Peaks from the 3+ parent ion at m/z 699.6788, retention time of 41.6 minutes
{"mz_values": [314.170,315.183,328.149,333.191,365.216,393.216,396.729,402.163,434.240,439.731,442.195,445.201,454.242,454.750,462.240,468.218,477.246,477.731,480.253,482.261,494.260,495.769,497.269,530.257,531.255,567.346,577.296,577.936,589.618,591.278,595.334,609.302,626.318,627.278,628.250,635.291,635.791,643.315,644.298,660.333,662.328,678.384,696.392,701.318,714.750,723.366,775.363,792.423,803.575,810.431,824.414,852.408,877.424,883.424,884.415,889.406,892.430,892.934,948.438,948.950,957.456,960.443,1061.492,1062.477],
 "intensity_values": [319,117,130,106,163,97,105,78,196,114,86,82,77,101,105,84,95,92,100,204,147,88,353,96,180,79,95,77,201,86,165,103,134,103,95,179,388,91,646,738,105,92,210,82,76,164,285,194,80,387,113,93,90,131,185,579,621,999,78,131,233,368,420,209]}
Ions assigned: {"y2": 333.191, "y3": 434.240, "y5": 660.333, "y6": 775.363, "y7": 889.406, "y7^2": 445.201, "y8": 960.443, "y9": 1061.492, "y9^2": 531.255, "y11^2": 644.298, "y12^2": 701.318, "y16^2": 892.430, "b3": 314.170, "b5": 482.261, "b7": 696.392, "b8": 810.431, "y2-H2O": 315.183, "y5-NH3": 643.315, "y11-H2O^2": 635.291, "y11-NH3^2": 635.791, "y16-H2O^2": 883.424, "y17-NH3^2": 948.438, "b4-H2O": 393.216, "b7-H2O": 678.384, "b8-H2O": 792.423, "internal-PET": 328.149, "internal-TAND": 402.163, "internal-TNPE": 442.195, "internal-PALTN": 497.269, "y16^2 13C": 892.934}
Sequence: AIEPALTNPETANDPETWK (99%)
PTMs: none | Formula: C92H141N23O33 | Monoisotopic mass: 2096.0062 Da | Precursor error: +4.0 ppm | Share of listed intensity explained: 68%

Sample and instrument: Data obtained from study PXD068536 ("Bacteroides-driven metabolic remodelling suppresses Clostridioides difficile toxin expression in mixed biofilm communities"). organism=Phocaeicola dorei CL02T00C15. The study asks how Bacteroides species change Clostridioides difficile toxin expression in mixed biofilms. Proteomics compares Phocaeicola (Bacteroides) dorei biofilms grown alone with biofilms co-cultured with C. difficile, three biological replicates each. Sample details: strain: CL02T00C15; medium: SAB+ broth. Digestion: trypsin. Spectrometer: timsTOF Pro.